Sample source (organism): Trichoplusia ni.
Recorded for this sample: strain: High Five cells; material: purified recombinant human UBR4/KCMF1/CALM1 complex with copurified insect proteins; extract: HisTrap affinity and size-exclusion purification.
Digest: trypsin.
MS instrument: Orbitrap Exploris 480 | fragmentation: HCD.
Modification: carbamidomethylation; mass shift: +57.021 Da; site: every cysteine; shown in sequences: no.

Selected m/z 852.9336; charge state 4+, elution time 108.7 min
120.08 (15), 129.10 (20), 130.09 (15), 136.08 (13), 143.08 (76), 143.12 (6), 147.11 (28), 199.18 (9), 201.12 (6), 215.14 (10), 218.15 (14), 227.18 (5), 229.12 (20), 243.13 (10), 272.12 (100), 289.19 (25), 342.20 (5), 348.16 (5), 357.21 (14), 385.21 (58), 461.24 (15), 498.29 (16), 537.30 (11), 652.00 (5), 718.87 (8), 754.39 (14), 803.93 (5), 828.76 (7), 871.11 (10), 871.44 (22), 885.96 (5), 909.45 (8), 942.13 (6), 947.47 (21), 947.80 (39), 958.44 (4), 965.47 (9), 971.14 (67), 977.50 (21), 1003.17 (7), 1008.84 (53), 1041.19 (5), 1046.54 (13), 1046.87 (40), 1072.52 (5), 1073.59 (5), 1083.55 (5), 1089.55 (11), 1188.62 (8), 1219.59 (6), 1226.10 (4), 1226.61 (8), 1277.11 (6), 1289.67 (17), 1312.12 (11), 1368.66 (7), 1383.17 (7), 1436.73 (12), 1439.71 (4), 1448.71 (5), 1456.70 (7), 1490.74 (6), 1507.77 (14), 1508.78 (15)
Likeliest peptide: [Carbamyl]-VEIIANDQGNRTTPSYVAFTDTERLIGDAAK
ID confidence: strong
Runners-up: none
Modifications: carbamylation on the N-terminus; Calculated monoisotopic mass: 3407.6957 Da; Precursor error: +2.8 ppm; Matched intensity: 86%; Backbone bonds with an ion: 18 of 30; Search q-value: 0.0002; Neutral mass: 3407.705 Da
Ions assigned:
y1 147.11
y2 218.15
y3 289.19
y5 461.24
y10 1073.59
y10^2+ 537.30
y11 1188.62
y12 1289.67
y13 1436.73
y13^2+ 718.87
y14 1507.77
y14^2+ 754.39
y15^2+ 803.93
y18^2+ 977.50
y18^3+ 652.00
y24^3+ 871.11
y25^3+ 909.45
y26^3+ 947.47
y27^3+ 971.14
y28^3+ 1008.84
y29^3+ 1046.54
y30^3+ 1089.55
b1 143.08
b2 272.12
b3 385.21
b4 498.29
y1-H2O 129.10
y1-NH3 130.09
y2-NH3 201.12
y14-NH3 1490.74
b9-H2O 965.47
a3 357.21
int. II-CO 199.18
int. EI-CO 215.14
int. II 227.18
int. EI 243.13
int. PSY 348.16
imm. F 120.08
imm. Y 136.08
y24^3+ isotope 871.44
y26^3+ isotope 947.80
y29^3+ isotope 1046.87
y14 isotope 1508.78